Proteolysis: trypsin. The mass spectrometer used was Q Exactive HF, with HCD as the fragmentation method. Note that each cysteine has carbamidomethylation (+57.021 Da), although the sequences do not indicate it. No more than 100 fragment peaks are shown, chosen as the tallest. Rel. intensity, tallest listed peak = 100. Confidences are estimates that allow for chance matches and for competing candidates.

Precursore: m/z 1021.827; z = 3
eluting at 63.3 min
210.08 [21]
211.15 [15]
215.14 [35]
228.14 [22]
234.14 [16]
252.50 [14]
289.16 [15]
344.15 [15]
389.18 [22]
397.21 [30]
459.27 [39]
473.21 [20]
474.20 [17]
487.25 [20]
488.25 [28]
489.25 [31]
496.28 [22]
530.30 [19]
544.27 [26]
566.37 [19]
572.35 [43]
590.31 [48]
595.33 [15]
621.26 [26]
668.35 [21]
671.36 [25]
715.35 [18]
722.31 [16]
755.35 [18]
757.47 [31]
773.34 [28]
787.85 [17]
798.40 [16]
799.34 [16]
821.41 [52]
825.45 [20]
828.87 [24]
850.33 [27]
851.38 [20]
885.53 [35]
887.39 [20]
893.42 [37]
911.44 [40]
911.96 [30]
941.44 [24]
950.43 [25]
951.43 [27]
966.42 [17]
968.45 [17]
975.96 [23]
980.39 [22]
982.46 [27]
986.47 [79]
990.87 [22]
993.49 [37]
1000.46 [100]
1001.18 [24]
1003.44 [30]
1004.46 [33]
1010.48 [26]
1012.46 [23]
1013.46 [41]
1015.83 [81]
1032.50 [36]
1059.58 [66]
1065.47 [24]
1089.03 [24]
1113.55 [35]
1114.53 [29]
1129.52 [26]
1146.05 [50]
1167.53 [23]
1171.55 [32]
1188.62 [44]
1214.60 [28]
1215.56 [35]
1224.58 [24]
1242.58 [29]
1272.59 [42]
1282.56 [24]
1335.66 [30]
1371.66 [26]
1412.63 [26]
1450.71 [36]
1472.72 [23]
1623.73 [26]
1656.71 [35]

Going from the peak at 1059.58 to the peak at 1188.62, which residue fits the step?
That is a gap of 129.04, so it matches glutamate (E) (residue mass 129.04).

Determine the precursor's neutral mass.
Subtract 1.00728 from the m/z and multiply the result by 3: 3062.459 Da.

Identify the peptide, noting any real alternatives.
EIETYHNLLEGGQEDFESSGAGKIGLGGR (99%)

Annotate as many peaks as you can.
215.14 = a2+, 228.14 = int GLG, 289.16 = y3+, 459.27 = y5+, 530.30 = y12++, 572.35 = y6+, 668.35 = y14++, 755.35 = b6-H2O+, 757.47 = y8+, 773.34 = b6+, 885.53 = y10+, 887.39 = b7+, 911.44 = y19++, 975.96 = y20++, 982.46 = b8-H2O+, 1000.46 = b8+, 1015.83 = parent-H2O+++, 1032.50 = y21++, 1059.58 = y12+, 1089.03 = y22++, 1113.55 = b9+, 1146.05 = y23++, 1188.62 = y13+, 1214.60 = y24++, 1224.58 = b10-H2O+, 1242.58 = b10+, 1450.71 = y15+